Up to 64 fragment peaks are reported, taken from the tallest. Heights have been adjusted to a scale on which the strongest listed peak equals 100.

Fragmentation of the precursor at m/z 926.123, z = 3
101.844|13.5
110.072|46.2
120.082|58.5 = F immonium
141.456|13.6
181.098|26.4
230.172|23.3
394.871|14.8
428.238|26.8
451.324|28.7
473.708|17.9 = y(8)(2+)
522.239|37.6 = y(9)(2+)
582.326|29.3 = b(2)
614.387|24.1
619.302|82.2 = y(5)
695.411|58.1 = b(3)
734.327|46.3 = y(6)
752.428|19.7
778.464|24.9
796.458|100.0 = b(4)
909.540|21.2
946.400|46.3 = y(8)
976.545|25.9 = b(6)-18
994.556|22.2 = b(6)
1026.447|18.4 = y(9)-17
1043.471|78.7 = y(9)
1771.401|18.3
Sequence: (+304.21)-YNLTPTIFFC(+57.02)ATPPDDGNLC(+57.02)R
How sure: very likely, 90%
Other candidates: none
Modified residues: a TMTpro tag on the N-terminus, carbamidomethylation on C10 and carbamidomethylation on C20 | Molecular formula: C117[13C]7H187N29[15N]2O37S2 | Intensity explained: 67% | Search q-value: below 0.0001 | Protein: Sorbitol dehydrogenase (Sord, Q64442) | Position in protein: 111-131 | Residues whose order the peaks leave open: Y1-N2, P5-T6, I7-T12, P14-D15, G17-R21

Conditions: The sample analysed here came from Mus musculus. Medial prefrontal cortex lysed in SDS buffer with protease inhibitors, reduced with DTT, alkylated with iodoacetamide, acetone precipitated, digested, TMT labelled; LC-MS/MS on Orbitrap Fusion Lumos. Proteins were proteolysed with trypsin. Acquired on Orbitrap Fusion Lumos.